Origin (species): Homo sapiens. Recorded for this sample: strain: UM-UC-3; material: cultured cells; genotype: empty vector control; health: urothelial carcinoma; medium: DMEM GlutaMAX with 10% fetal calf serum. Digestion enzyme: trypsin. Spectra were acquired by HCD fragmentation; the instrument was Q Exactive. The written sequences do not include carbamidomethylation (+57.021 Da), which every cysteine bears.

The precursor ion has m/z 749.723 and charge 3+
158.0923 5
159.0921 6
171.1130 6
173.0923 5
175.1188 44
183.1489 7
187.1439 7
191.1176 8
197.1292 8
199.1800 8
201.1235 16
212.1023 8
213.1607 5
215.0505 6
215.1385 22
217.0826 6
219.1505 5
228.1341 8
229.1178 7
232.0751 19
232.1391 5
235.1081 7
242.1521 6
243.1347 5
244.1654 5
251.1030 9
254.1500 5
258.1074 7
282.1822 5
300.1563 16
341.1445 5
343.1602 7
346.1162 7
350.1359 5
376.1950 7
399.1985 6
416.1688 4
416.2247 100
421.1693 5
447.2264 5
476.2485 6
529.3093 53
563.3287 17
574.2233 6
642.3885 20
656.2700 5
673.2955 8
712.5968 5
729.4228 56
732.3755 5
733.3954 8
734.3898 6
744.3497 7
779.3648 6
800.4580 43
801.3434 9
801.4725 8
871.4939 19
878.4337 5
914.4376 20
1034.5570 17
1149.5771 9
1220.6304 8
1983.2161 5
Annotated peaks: y1 +R 175.1188 | y2 +G 232.1391 | y4 +PS 416.2247 | y5 +L 529.3093 | y6 +L 642.3885 | y7 +S 729.4228 | y8 +A 800.4580 | y9 +A 871.4939 | y10 +Y 1034.5570 | y11 +D 1149.5771 | y12 +A 1220.6304 | b2 +AC 232.0751 | b3 +N 346.1162 | b5 +LD 574.2233 | b6 +V 673.2955 | b8 +AG 801.3434 | b9 +I 914.4376 | y1-NH3 158.0923 | y4-NH3 399.1985 | b6-NH3 656.2700 | internal-VA 171.1130 | internal-SL 201.1235 | internal-NL 228.1341 | internal-LD 229.1178 | internal-YA 235.1081 | internal-IAD 300.1563 | internal-NLD 343.1602 | internal-ADY 350.1359 | internal-ADYA 421.1693
Interpretation: ACNLDVAGIIADYAASLLPSGR - secure
Mods: only the fixed ones
Formula: C97H159N27O32S
Calculated monoisotopic mass: 2246.1365 Da
Share of listed intensity explained: 69%
Bonds covered: 17 of 21
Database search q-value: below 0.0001
From protein: Beta-citrylglutamate synthase B (RIMKLB, Q9ULI2)
Protein's organism: Homo sapiens
Measured neutral mass: 2246.147 Da
Order taken from the database: A1-C2, L4-D5, A7-G8, P19-S20